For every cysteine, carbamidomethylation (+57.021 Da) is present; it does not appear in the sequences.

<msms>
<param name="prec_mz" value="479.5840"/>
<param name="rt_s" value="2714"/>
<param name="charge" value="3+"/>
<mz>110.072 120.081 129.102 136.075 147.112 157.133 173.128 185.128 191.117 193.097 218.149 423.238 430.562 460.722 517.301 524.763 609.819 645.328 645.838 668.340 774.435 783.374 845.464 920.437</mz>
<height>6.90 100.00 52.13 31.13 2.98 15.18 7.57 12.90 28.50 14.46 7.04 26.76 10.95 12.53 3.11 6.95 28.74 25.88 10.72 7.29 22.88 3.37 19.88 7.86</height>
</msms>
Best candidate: FAGIKHDHDQLR (99%)
Modified residues: none | Mass error: -1.3 ppm | Species: Pseudomonas putida | Precursor neutral mass: 1435.730 Da | Residues the ladder does not order: G3-I4, H8-R12
Fragment annotation:
| m/z | ion |
|---|---|
| 110.072 | immonium H |
| 120.081 | immonium F |
| 191.117 | a2+ |
| 430.562 | y11+++ |
| 460.722 | y7++ |
| 524.763 | y8++ |
| 609.819 | y10++ |
| 645.328 | y11++ |
| 668.340 | y5+ |
| 783.374 | y6+ |
| 920.437 | y7+ |

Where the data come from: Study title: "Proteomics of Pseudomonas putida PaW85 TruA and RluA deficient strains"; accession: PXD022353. Organism(s): Pseudomonas putida KT2440. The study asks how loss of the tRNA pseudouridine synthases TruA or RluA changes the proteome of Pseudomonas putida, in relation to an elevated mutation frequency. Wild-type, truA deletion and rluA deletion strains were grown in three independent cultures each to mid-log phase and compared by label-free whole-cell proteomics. Protease used: trypsin. The measurements were made on LTQ Orbitrap XL.